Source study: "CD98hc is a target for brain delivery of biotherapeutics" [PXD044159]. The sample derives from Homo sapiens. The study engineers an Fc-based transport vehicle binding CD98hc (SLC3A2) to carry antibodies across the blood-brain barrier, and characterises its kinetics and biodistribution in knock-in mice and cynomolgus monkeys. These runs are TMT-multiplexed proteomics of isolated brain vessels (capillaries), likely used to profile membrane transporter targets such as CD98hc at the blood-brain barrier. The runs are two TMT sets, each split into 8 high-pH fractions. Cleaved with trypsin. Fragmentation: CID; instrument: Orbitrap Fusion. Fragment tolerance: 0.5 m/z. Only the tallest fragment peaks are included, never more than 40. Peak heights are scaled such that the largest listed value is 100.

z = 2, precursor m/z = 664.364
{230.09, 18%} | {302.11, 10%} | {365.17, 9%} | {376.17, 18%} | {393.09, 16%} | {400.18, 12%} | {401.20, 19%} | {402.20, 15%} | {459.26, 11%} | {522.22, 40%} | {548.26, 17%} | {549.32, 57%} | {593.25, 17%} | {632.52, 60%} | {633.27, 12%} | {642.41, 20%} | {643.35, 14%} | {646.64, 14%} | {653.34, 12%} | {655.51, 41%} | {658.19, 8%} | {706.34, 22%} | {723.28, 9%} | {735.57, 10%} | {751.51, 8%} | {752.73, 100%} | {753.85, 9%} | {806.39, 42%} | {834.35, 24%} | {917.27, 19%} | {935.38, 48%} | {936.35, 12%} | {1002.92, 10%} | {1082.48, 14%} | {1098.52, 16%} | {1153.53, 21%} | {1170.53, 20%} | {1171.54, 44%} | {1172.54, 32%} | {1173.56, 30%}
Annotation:
y(7)+: 806.39
y(8)+: 935.38
b(2)+: 522.22
b(3)+: 593.25
b(4)+: 706.34
b(5)+: 834.35
b(7)+: 1082.48
b(8)+: 1153.53
y(3)-NH3+: 376.17
a(1)+: 365.17
y(3)+ or b(1)+: 393.09
prec-H2O++: 655.51
y(8)+ isotope: 936.35
Candidate: (+229.16)-YEALQTFAR
P(correct): 99%
Mods: a TMT 6/10/11-plex tag on the N-terminus
Formula: C58[13C]4H95N14[15N]O17
Bond coverage: 7 of 8
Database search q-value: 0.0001
Residues the ladder does not order: T6-F7